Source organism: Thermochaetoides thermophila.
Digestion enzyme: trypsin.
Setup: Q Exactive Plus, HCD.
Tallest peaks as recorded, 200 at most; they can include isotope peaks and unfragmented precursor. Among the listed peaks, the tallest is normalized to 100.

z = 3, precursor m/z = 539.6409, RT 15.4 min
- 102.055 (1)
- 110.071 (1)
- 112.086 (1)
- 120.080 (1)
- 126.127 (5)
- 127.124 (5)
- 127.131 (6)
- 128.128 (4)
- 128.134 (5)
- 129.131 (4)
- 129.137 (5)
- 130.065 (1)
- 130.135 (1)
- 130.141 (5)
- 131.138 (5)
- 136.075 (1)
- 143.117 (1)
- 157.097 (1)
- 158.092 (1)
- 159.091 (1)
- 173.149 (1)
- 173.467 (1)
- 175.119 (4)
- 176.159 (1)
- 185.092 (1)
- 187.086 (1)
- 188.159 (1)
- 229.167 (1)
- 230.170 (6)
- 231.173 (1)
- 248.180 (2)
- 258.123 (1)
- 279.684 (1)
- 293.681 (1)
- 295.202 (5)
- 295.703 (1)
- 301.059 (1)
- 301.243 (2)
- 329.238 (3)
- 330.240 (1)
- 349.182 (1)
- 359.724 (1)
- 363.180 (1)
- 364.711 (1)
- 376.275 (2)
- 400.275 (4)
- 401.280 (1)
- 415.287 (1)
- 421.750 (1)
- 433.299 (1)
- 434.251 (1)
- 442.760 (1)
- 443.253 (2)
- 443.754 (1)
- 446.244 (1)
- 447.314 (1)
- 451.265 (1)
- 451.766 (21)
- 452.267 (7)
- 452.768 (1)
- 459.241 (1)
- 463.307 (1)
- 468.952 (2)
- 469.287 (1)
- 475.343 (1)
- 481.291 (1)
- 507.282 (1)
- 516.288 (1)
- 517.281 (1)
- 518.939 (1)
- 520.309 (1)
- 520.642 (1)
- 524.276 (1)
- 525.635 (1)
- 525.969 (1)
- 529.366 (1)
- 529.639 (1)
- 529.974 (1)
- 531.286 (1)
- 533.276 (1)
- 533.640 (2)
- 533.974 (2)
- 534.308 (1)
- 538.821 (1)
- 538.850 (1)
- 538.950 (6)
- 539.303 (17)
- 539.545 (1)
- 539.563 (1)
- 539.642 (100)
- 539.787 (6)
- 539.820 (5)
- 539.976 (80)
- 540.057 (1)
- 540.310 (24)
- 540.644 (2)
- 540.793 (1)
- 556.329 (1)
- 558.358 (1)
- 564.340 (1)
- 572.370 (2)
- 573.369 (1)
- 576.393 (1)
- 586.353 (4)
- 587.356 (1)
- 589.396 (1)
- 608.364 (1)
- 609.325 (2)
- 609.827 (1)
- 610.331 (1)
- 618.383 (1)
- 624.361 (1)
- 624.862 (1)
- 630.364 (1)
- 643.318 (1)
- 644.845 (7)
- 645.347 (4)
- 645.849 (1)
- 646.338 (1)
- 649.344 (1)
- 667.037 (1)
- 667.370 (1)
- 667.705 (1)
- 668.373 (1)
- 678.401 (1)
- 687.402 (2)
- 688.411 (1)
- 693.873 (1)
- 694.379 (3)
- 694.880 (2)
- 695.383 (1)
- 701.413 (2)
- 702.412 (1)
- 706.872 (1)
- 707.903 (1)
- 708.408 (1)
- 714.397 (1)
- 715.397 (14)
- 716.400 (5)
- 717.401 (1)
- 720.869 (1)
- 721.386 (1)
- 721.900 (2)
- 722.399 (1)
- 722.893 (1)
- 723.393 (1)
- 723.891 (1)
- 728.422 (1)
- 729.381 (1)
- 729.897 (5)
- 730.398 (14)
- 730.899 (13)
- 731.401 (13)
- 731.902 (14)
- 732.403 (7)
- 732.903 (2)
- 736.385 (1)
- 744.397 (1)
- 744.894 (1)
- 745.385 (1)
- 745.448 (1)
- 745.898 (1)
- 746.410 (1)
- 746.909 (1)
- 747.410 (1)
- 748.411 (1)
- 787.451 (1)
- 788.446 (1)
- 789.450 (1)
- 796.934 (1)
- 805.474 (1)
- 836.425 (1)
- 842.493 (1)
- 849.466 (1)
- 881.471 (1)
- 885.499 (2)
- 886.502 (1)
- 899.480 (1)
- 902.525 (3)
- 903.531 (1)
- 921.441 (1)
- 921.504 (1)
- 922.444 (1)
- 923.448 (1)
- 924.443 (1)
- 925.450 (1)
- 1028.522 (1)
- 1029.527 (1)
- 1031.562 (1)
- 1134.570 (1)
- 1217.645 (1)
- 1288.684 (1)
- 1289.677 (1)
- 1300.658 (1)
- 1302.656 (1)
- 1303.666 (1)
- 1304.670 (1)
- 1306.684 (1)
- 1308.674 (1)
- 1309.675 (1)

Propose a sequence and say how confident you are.
(+229.16)-VAWEPSEGK(+229.16)R
Probability correct: 99%

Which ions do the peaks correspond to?
175.119 y1 +R | 589.396 y3 +GK(+229.16) | 295.202 y3++ | 359.724 y4++ +E | 805.474 y5 +S | 902.525 y6 +P | 451.766 y6++ | 1031.562 y7 +E | 516.288 y7++ | 1217.645 y8 +W | 609.325 y8++ | 1288.684 y9 +A | 644.845 y9++ | 329.238 b1 +(+229.16)-V | 400.275 b2 +A | 586.353 b3 +W | 715.397 b4 +E | 899.480 b6 +PS | 1028.522 b7 +E | 721.900 b9++ +GK(+229.16) | 158.092 y1-NH3 | 572.370 y3-NH3 | 701.413 y4-NH3 | 788.446 y5-NH3 | 885.499 y6-NH3 | 442.760 y6-H2O++ | 443.253 y6-NH3++ | 507.282 y7-H2O++ | 881.471 b6-H2O | 301.243 a1 | 558.358 a3 | 687.402 a4 | 533.640 prec-H2O+++ | 539.642 prec+++ | 157.097 int. PS-CO | 185.092 int. PS | 258.123 int. AW | 415.287 int. GK(+229.16) | 102.055 E immonium | 112.086 R-NH3 immonium | 159.091 W immonium | 230.170 intact tag | 126.127 reporter ion | 127.124 reporter ion | 127.131 reporter ion | 128.128 reporter ion | 128.134 reporter ion | 129.131 reporter ion | 129.137 reporter ion | 130.135 reporter ion | 130.141 reporter ion | 131.138 reporter ion | 231.173 intact tag isotope | 295.703 y3++ isotope | 330.240 b1 isotope | 401.280 b2 isotope | 443.754 y6-NH3++ isotope | 452.267 y6++ isotope | 452.768 y6++ 2nd isotope | 533.974 prec-H2O+++ isotope | 534.308 prec-H2O+++ 2nd isotope | 539.976 prec+++ isotope | 540.310 prec+++ 2nd isotope | 540.644 prec+++ 3rd isotope | 573.369 y3-NH3 isotope | 587.356 b3 isotope | 609.827 y8++ isotope | 610.331 y8++ 2nd isotope | 645.347 y9++ isotope | 645.849 y9++ 2nd isotope | 688.411 a4 isotope | 702.412 y4-NH3 isotope | 716.400 b4 isotope | 717.401 b4 2nd isotope | 722.399 b9++ isotope | 789.450 y5-NH3 isotope | 886.502 y6-NH3 isotope | 903.531 y6 isotope | 1029.527 b7 isotope | 1289.677 y9 isotope